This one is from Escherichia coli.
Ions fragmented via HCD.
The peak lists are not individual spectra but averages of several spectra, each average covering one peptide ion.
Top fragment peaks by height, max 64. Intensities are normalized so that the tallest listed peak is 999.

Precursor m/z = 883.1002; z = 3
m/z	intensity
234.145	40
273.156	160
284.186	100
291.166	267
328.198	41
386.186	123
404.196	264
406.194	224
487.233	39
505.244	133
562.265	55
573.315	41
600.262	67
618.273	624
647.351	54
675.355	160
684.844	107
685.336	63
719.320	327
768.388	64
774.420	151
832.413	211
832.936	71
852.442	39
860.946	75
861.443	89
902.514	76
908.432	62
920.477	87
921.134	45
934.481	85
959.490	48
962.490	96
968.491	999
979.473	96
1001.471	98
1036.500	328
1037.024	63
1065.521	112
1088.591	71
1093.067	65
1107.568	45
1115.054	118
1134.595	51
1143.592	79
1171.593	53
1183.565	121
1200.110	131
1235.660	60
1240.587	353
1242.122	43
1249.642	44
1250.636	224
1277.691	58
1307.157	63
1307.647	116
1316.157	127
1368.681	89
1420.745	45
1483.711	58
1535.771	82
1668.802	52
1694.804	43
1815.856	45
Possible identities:
  M[Oxidation]TGIVKWFNADKGFGFITPDDGSK | 0.80
  M[Oxidation]TGLVKWFNADKGFGFITPDDGSK | 0.20
What each peak is (best match):
234.145	40	y(2)+
273.156	160	y(3)-H2O+
284.186	100	n/a
291.166	267	y(3)+
328.198	41	n/a
386.186	123	n/a
404.196	264	n/a
406.194	224	y(4)+
487.233	39	n/a
505.244	133	n/a
562.265	55	n/a
573.315	41	n/a
600.262	67	y(6)-H2O+
618.273	624	y(6)+
647.351	54	n/a
675.355	160	n/a
684.844	107	y(13)++
685.336	63	y(13)++ 13C
719.320	327	y(7)+
768.388	64	n/a
774.420	151	n/a
832.413	211	n/a
832.936	71	n/a
852.442	39	n/a
860.946	75	n/a
861.443	89	n/a
902.514	76	n/a
908.432	62	n/a
920.477	87	n/a
921.134	45	n/a
934.481	85	n/a
959.490	48	n/a
962.490	96	b(8)-NH3+
968.491	999	n/a
979.473	96	n/a
1001.471	98	y(18)++
1036.500	328	y(10)+
1037.024	63	n/a
1065.521	112	y(19)++
1088.591	71	n/a
1093.067	65	n/a
1107.568	45	n/a
1115.054	118	y(20)++
1134.595	51	n/a
1143.592	79	n/a
1171.593	53	y(21)++
1183.565	121	y(11)+
1200.110	131	y(22)++
1235.660	60	n/a
1240.587	353	y(12)+
1242.122	43	n/a
1249.642	44	n/a
1250.636	224	y(23)++
1277.691	58	n/a
1307.157	63	n/a
1307.647	116	n/a
1316.157	127	n/a
1368.681	89	y(13)+
1420.745	45	n/a
1483.711	58	y(14)+
1535.771	82	n/a
1668.802	52	n/a
1694.804	43	n/a
1815.856	45	n/a